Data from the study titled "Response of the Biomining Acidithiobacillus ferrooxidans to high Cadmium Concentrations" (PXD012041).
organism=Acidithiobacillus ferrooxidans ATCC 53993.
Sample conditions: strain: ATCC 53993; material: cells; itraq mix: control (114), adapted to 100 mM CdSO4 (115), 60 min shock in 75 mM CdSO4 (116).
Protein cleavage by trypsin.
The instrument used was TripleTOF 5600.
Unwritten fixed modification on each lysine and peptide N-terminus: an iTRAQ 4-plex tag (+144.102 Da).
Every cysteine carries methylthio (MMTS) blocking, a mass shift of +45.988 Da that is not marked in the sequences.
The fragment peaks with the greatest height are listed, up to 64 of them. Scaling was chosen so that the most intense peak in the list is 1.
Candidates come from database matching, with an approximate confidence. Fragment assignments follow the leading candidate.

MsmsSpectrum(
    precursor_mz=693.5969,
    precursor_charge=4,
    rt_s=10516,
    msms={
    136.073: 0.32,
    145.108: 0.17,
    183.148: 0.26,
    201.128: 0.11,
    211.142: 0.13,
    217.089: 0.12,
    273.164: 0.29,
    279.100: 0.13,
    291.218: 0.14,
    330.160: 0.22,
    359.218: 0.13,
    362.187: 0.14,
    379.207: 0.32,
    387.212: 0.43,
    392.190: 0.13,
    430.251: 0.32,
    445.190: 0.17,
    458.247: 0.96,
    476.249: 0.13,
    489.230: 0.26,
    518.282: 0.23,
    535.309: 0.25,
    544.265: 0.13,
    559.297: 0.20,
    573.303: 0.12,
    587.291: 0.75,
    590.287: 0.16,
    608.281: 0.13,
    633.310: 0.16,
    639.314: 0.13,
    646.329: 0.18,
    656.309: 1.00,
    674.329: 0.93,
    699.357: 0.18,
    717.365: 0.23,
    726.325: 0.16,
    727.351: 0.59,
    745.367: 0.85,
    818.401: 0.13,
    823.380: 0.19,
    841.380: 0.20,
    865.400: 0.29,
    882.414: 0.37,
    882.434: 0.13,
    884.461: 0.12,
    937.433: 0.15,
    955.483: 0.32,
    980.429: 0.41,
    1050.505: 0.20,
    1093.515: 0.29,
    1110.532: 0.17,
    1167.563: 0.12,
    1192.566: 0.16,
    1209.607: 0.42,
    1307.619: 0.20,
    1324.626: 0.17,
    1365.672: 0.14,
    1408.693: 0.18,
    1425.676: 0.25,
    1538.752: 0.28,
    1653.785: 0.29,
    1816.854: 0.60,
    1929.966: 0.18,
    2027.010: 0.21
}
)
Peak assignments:
379.207: y3
535.309: y4
882.434: y7
1110.532: y9
1209.607: y10
1324.626: y11
1425.676: y12
1538.752: y13
1653.785: y14
1816.854: y15
1929.966: y16
2027.010: y17
273.164: b1
387.212: b3
458.247: b4
587.291: b5
674.329: b6
745.367: b7
955.483: b9
362.187: y3-NH3
518.282: y4-NH3
633.310: y5-NH3
865.400: y7-NH3
980.429: y8-NH3
1093.515: y9-NH3
1192.566: y10-NH3
1307.619: y11-NH3
818.401: y14-H2O++
656.309: b6-H2O
727.351: b7-H2O
359.218: a3
430.251: a4
559.297: a5
646.329: a6
717.365: a7
183.148: int(PI-CO)
211.142: int(PI)
445.190: int(DITD)
489.230: int(PIYD)
136.073: immonium Y
145.108: intact tag
Best candidate: QGGAESAPIYDITDVLDTMDRFGR [confident]
Error: +8.3 ppm
Bonds covered: 17 of 23
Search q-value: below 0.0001
Protein's organism: Acidithiobacillus ferrooxidans